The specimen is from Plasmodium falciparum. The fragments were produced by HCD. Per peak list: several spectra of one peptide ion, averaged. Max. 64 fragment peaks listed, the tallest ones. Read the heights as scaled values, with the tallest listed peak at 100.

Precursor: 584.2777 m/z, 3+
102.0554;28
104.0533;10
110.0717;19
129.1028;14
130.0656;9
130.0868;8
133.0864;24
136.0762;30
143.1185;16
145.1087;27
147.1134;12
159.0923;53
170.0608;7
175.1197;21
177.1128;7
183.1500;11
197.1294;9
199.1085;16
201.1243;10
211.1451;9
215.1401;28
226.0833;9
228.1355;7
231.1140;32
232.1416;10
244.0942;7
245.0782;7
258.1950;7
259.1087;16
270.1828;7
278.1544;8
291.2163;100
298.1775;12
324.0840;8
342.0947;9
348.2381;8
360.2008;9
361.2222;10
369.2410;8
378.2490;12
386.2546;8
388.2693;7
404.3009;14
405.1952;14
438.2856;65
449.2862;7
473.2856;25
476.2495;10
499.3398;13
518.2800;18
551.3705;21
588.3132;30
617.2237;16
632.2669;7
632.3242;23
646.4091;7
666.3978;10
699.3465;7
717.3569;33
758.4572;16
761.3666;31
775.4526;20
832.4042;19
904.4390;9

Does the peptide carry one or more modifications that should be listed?
Yes, an iTRAQ 4-plex tag on the N-terminus and oxidation on W7.

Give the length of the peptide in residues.
13 residues in total.

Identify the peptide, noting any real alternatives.
(+144.10)-MELNEAW(+15.99)EDLQGR - 99%

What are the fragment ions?
  102.06 E immonium
  104.05 M immonium
  145.11 tag ion
  159.09 W immonium
  175.12 y1
  232.14 y2
  360.20 y3
  405.20 b2
  473.29 y4
  518.28 b3
  588.31 y5
  632.32 b4
  699.35 y6-H2O
  717.36 y6
  761.37 b5
  832.40 b6

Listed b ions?
b2, b3, b4, b5 and b6.

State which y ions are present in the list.
y1, y2, y3, y4, y5 and y6.

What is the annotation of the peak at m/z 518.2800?
Assignment for m/z 518.2800: b3, i.e. the first 3 residues (MEL), charge 1+.